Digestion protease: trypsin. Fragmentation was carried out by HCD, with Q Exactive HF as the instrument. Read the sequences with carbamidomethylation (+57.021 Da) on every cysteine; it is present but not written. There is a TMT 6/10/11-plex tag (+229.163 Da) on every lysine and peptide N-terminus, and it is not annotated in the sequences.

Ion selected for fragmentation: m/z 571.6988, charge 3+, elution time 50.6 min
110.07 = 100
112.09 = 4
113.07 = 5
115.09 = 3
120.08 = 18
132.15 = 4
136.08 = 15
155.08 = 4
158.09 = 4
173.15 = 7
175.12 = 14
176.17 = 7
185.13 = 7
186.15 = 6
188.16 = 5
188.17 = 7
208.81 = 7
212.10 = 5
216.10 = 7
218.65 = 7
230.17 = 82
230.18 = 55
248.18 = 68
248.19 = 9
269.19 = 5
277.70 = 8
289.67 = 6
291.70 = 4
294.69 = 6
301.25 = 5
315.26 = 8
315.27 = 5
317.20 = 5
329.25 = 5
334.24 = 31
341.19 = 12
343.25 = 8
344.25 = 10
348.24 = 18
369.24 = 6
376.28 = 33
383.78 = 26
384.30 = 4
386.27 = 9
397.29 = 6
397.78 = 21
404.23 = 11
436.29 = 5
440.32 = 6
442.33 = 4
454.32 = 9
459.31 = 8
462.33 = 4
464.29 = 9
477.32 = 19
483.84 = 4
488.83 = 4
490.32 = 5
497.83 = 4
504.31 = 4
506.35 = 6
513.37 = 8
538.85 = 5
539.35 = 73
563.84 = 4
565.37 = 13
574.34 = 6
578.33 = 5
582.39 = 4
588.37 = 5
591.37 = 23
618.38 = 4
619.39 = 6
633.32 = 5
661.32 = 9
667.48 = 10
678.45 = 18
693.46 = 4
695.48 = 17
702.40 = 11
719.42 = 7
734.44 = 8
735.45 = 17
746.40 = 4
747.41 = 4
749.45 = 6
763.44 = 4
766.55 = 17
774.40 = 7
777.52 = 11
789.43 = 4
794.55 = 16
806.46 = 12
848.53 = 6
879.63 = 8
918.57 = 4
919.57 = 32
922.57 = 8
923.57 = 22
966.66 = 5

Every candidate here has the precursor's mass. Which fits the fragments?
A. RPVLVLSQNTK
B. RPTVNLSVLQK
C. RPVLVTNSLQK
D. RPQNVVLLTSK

A - RPVLVLSQNTK. b and y ions matched: 14 for A, 3 for B, 8 for C and 3 for D.

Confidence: 0.99
Annotation: 230.17 = intact tag, 376.28 = y_1, 591.37 = y_3, 397.78 = b_5 2+, 477.32 = y_2, 678.45 = b_4-NH3, 348.24 = b_4 2+, 695.48 = b_4, 766.55 = a_5, 794.55 = b_5, 565.37 = b_3-NH3, 806.46 = y_5, 777.52 = b_5-NH3, 702.40 = y_4-NH3, 667.48 = a_4, 454.32 = b_6 2+, 386.27 = b_1, 459.31 = y_2-H2O, 719.42 = y_4, 574.34 = y_3-NH3, 497.83 = b_7 2+, 112.09 = imm. R-NH3, 488.83 = b_7-H2O 2+, 789.43 = y_5-NH3, 582.39 = b_3, 291.70 = b_3 2+